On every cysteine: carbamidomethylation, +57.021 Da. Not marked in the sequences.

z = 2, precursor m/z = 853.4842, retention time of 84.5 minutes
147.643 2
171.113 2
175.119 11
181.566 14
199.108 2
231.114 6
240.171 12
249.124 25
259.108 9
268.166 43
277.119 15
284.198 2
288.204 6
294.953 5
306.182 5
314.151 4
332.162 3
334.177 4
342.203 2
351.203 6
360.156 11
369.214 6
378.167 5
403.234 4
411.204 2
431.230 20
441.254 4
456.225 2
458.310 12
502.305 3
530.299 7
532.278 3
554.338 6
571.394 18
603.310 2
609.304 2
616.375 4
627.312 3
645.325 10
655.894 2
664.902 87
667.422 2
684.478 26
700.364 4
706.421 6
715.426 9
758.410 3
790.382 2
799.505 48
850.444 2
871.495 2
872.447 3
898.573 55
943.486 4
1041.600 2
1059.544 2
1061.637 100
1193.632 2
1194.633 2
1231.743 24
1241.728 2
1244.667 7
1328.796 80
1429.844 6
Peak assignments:
y8	1061.637
y10^2+	664.902
y10	1328.796
y7	898.573
y6	799.505
PK(ac) internal	268.166
y5	684.478
a2	249.124
y9	1231.743
PK(ac)Y internal	431.230
y4	571.394
b2	277.119
PK(ac)-CO internal	240.171
y3	458.310
y1	175.119
b3-H2O	360.156
b5	645.325
b2-H2O	259.108
y11^2+	715.426
PK(ac)YV internal	530.299
y11-H2O^2+	706.421
y2	288.204
TPK(ac)-H2O internal	351.203
TPK(ac) internal	369.214
y11	1429.844
b3	378.167
K(ac)Y-CO internal	306.182
y9^2+	616.375
K(ac)Y internal	334.177
TPK(ac)Y internal	532.278
b5-H2O	627.312
PK(ac)YVDI internal	758.410
TP-CO internal	171.113
TP internal	199.108
LK(ac) internal	284.198
DIL internal	342.203
y10-H2O^2+	655.894
b6-H2O	790.382
Best hit: EFTPK(ac)YVDILK(ac)IR
How sure: fairly confident, 90%
PTMs: acetylation on K5 and acetylation on K11
Elemental formula: C81H128N18O22
Error: +5.1 ppm
Intensity explained: 88%
Backbone bonds with an ion: 11 of 12
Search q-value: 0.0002
From protein: Pre-mRNA-splicing factor ATP-dependent RNA helicase PRP43 (PRP43, P53131)
Position in protein: 78-90
Protein's organism: Saccharomyces cerevisiae
Stretches of unproven order: E1-F2

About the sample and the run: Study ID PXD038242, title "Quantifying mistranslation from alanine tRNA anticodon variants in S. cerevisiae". Organism(s): Saccharomyces cerevisiae. Recorded for this sample: material: cells; medium: medium lacking leucine and uracil. Digestion protease: trypsin. MS2 spectra: HCD, acquired on Orbitrap Eclipse.